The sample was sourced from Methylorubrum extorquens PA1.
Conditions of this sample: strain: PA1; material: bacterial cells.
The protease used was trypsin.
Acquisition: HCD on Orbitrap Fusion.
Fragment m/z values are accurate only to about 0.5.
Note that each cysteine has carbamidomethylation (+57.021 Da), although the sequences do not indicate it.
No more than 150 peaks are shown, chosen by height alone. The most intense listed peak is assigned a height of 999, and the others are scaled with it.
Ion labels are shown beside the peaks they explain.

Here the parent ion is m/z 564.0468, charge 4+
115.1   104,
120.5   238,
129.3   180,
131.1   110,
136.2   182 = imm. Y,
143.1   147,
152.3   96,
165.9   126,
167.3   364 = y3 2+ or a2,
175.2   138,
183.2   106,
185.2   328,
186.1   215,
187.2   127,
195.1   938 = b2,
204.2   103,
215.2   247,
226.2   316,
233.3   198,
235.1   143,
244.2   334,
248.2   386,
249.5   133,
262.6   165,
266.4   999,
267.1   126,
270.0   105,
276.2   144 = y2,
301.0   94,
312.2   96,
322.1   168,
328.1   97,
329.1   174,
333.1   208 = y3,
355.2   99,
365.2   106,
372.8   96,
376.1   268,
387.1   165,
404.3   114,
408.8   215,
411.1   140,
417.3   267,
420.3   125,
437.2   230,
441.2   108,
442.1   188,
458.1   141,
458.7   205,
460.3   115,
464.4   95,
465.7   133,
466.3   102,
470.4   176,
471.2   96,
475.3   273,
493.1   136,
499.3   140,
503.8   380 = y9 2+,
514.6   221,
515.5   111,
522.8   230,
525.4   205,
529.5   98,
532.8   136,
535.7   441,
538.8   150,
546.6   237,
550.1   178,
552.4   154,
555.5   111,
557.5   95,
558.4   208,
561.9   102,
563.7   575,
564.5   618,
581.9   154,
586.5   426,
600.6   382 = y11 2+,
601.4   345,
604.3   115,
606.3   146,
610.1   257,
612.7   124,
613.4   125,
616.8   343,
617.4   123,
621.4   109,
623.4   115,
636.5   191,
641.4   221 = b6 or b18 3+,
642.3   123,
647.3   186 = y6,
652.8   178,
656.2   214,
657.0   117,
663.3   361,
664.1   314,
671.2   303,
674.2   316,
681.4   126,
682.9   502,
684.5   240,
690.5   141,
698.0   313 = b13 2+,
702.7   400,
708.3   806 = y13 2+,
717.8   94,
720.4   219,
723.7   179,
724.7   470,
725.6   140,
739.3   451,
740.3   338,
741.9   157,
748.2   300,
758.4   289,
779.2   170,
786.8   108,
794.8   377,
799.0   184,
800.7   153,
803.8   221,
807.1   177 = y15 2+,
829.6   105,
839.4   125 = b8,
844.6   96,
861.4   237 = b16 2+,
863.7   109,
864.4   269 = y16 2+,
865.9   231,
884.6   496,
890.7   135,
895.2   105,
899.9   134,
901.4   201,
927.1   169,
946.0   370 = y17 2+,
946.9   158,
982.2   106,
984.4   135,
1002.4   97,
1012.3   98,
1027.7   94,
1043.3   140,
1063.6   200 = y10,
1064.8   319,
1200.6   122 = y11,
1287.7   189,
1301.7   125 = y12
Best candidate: GHAPYDVVLTHGFVLDAKGEK
Conf.: 99%
Precursor mass error: -0.4 ppm | Intensity explained: 18% | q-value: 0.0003 | Source protein: Isoleucine--tRNA ligase (ileS, A0AAX3WNY5) | Position in protein: 639-659 | Taxon: Methylorubrum extorquens | Neutral mass: 2252.158 Da | Stretches of unproven order: G1-H2, A3-P4, V14-L15, A17-K18, E20-K21